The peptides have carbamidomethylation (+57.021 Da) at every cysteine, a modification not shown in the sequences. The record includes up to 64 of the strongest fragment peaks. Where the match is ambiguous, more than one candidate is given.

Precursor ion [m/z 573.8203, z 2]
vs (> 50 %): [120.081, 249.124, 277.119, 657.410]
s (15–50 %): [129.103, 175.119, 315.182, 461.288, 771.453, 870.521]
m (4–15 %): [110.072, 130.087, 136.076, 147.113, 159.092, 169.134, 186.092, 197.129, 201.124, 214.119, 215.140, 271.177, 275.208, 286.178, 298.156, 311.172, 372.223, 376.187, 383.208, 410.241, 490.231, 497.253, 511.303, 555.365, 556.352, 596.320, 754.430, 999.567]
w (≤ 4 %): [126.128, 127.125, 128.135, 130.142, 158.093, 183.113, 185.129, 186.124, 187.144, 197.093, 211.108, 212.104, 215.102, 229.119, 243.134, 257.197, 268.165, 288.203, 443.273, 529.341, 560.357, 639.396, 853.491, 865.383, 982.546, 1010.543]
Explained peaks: y1 147.113 | y2 275.208 | y3 461.288 | y4 560.357 | y5 657.410 | y6 771.453 | y7 870.521 | y8 999.567 | b2 277.119 | b3 376.187 | b4 490.231 | y1-H2O 129.103 | y1-NH3 130.087 | y2-H2O 257.197 | y6-NH3 754.430 | y7-NH3 853.491 | y8-NH3 982.546 | a2 249.124 | internal PV-CO 169.134 | internal VN-CO 186.124 | internal PV 197.129 | internal EV-CO 201.124 | internal EV-H2O 211.108 | internal NP 212.104 | internal VN 214.119 | internal EV 229.119 | internal VNP 311.172 | internal WK 315.182 | internal PVW 383.208 | internal VNPV 410.241 | internal NPVW 497.253 | internal PVWK 511.303 | immonium F 120.081 | immonium W 159.092
Suggested sequence: FEVNPVWKK
ID confidence: 0.99
Modified residues: none; Elemental formula: C56H83N13O13; Theoretical neutral mass: 1145.6233 Da; Precursor error: +2.4 ppm; Protein: CTP synthase 1 (CTPS1, P17812); Position in protein: 482-490; Protein's organism: Homo sapiens

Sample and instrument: Derived from Homo sapiens. Conditions of this sample: strain: HEK293T; material: cells; method: Q Exactive, data-dependent MS/MS. The peptides result from digestion with trypsin. Peptide fragmentation: HCD.